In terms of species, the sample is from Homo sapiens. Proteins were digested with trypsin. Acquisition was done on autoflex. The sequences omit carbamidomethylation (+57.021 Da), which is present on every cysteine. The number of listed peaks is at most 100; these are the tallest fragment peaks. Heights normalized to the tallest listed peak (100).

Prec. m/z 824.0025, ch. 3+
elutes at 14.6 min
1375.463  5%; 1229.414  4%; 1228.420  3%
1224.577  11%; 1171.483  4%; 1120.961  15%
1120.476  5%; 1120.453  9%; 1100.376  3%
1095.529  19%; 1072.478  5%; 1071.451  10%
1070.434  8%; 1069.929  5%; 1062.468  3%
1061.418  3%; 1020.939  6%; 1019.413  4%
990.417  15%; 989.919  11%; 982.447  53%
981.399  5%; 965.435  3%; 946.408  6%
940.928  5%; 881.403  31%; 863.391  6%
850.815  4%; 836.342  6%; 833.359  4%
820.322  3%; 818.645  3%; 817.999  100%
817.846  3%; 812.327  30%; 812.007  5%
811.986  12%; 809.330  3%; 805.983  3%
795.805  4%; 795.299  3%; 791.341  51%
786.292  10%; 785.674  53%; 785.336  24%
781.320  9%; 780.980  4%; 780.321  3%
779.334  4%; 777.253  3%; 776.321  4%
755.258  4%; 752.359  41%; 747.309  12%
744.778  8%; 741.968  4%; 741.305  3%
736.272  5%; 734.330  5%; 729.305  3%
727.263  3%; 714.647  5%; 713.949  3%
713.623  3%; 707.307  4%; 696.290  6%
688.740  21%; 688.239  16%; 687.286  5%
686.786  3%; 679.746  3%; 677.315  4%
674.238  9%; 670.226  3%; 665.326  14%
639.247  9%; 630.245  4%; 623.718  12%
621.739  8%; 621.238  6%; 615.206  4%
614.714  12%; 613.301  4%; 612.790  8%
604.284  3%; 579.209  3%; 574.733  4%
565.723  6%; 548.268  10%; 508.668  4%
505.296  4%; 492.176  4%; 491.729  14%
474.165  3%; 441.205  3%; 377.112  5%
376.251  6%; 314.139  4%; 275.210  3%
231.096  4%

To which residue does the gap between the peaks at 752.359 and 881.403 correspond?
The gap equals 129.044 and corresponds to glutamate (E), which has a residue mass of 129.043.

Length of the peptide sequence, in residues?
It has 20 residues.

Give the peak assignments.
y2 at 275.21, y3 at 376.25, y4 at 505.30, y5 at 665.33, y6 at 752.36, y7 at 881.40, y7(2+) at 441.21, y8 at 982.45, y8(2+) at 491.73, y9 at 1095.53, y9(2+) at 548.27, y10 at 1224.58, y10(2+) at 612.79, y11(2+) at 677.32, y12(2+) at 734.33, y13(2+) at 817.85, y15(2+) at 946.41, y16(2+) at 989.92, y17(2+) at 1069.93, y17(3+) at 713.62, y18(2+) at 1120.45, y18(3+) at 747.31, b2 at 231.10, b4 at 492.18, b5 at 579.21, b6 at 707.31, b7 at 836.34, b10(2+) at 623.72, b11 at 1375.46, b11(2+) at 688.24, b12(2+) at 744.78, b13(2+) at 795.30, y7-H2O at 863.39, y8-NH3 at 965.44, y10-NH3(2+) at 604.28, y13-NH3(2+) at 809.33, y14-H3PO4(2+) at 833.36, y16-H3PO4(2+) at 940.93, y16-NH3(2+) at 981.40, y17-H3PO4(2+) at 1020.94, y17-NH3(2+) at 1061.42, y18-H3PO4(2+) at 1071.45, b3-H2O at 314.14, b4-H2O at 474.17, b9-H3PO4 at 1019.41, b10-H2O at 1228.42, b10-NH3 at 1229.41, b10-H3PO4(2+) at 574.73, b10-H2O(2+) at 614.71, b10-NH3(2+) at 615.21, b11-H3PO4(2+) at 639.25, b12-NH3(2+) at 736.27, b13-H2O(2+) at 786.29, b14-H2O(2+) at 850.82, p-H3PO4(3+) at 791.34, p-H2O(3+) at 818.00, int(ESC) at 377.11, b11(2+) iso1 at 688.74, b13(2+) iso1 at 795.81, y16(2+) iso1 at 990.42, y17(2+) iso1 at 1070.43, y18(2+) iso1 at 1120.96

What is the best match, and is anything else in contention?
ETTCSKES(+79.97)NEELTESCETKK
P(correct): 99%